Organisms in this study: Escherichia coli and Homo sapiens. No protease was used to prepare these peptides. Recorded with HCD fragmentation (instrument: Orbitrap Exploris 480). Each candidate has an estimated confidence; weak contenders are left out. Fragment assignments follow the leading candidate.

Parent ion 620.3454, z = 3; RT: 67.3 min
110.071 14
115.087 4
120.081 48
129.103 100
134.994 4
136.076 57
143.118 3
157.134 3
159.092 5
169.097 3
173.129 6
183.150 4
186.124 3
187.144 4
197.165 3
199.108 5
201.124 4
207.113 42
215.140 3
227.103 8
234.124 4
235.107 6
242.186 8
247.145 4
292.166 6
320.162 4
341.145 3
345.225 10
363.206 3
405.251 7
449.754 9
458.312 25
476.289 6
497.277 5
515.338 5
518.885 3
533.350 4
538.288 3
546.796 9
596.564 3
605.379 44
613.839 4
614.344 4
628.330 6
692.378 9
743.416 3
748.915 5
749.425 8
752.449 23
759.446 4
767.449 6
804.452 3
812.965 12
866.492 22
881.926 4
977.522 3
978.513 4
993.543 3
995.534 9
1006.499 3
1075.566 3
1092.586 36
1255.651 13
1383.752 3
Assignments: y3 (345.225); y4 (458.312); y5 (605.379); y6 (752.449); y7 (866.492); y8 (995.534); y9 (1092.586); y9++ (546.796); y10 (1255.651); y10++ (628.330); y11 (1383.752); y11++ (692.378); y12++ (748.915); y13++ (812.965); b2 (235.107); b3 (363.206); b4 (476.289); b6 (767.449); b8 (993.543); b8++ (497.277); y8-H2O (977.522); y8-NH3 (978.513); y9-NH3 (1075.566); y9-NH3++ (538.288); y13-NH3++ (804.452); a2 (207.113); precursor-H2O+++ (614.344); int. PE-CO (199.108); int. PE (227.103); int. KI (242.186); int. YK (292.166); int. PEN (341.145); int. YKI (405.251); int. YKIK (533.350); imm(F) (120.081); imm(Y) (136.076)
Putative peptide: AYKIKYPENFFLLRG (confidence 99%)
Precursor mass error: +0.1 ppm | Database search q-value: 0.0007 | Neutral mass: 1858.014 Da